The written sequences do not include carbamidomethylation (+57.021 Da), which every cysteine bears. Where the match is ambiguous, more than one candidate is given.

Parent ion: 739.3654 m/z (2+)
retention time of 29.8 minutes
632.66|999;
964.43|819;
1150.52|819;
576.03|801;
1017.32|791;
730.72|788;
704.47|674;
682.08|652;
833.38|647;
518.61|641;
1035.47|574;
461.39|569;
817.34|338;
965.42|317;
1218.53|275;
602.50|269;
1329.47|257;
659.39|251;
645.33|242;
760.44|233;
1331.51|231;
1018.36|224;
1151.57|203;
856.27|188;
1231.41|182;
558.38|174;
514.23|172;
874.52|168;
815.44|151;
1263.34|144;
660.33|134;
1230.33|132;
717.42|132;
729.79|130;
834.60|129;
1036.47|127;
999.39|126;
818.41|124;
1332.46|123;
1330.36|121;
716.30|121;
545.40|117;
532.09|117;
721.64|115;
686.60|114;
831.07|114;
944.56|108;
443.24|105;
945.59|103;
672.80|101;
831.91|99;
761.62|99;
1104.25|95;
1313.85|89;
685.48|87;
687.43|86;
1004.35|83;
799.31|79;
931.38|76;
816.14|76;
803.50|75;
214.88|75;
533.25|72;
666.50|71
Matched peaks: b(2) at 214.88; b(4) at 443.24; y(4) at 461.39; b(5) at 514.23; y(9)^2 at 518.61; y(10)^2 or y(5) at 576.03; y(11)^2 at 632.66; b(6) at 645.33; b(12)^2 at 666.50; y(12)^2 at 682.08; y(6) at 704.47; precursor-H2O^2 at 730.72; y(7)-H2O at 815.44; y(7)-NH3 at 816.14; y(7) at 833.38; y(8) at 964.43; y(8) iso1 at 965.42; b(9)-H2O at 999.39; b(9) at 1017.32; b(9) iso1 at 1018.36; y(9) at 1035.47; y(9) iso1 at 1036.47; b(10) at 1104.25; y(10) at 1150.52; y(10) iso1 at 1151.57; b(11) at 1218.53; y(11) at 1263.34; b(12) at 1331.51; b(12) iso1 at 1332.46
Proposed peptide: DVLDAMEKDSNIK (confident)
Modifications: none; Calculated mass: 1476.7130 Da; Bond coverage: 11 of 12; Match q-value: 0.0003; Residues the ladder does not order: K8-D9

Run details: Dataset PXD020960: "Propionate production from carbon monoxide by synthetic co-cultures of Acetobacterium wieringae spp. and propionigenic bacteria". Species in the dataset: Acetobacterium wieringae and Anaerotignum neopropionicum DSM 3847. The proteins were cleaved with trypsin. Acquisition details: instrument LTQ Orbitrap, fragmentation CID. MS2 resolution: low (0.5 m/z tolerance).